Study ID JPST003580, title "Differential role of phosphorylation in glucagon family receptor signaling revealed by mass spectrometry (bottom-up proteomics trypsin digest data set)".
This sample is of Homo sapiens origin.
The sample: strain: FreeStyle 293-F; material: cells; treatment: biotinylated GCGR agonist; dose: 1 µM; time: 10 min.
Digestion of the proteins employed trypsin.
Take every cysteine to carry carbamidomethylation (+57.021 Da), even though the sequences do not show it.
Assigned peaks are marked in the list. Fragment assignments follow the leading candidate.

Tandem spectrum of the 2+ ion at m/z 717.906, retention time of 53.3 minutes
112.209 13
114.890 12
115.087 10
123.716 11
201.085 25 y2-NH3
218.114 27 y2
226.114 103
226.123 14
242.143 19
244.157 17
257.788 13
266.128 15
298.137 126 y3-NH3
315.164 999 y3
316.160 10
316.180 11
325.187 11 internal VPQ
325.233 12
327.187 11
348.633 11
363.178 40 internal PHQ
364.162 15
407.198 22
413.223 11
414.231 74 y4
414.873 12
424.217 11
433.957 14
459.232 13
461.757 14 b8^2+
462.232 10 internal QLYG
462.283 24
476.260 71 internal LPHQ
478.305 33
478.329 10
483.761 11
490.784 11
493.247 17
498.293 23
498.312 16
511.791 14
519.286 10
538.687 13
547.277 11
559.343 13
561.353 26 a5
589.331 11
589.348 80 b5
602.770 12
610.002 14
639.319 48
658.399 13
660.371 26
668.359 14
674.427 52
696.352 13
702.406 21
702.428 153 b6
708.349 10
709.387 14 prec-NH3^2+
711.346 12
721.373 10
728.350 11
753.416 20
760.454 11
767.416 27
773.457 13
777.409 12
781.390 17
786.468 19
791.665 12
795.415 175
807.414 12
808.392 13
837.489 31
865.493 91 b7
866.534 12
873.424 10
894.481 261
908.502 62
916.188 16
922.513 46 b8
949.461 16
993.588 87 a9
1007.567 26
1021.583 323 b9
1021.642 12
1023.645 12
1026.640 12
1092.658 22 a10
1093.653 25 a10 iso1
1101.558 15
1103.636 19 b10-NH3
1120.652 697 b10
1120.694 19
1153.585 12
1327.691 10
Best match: LLPHQLYGVVPQA [99%]
Modifications: none
Protein: DNA repair protein XRCC1 (XRCC1, P18887)
Location: 621-633
Stretches of unproven order: L1-Q5, Q12-A13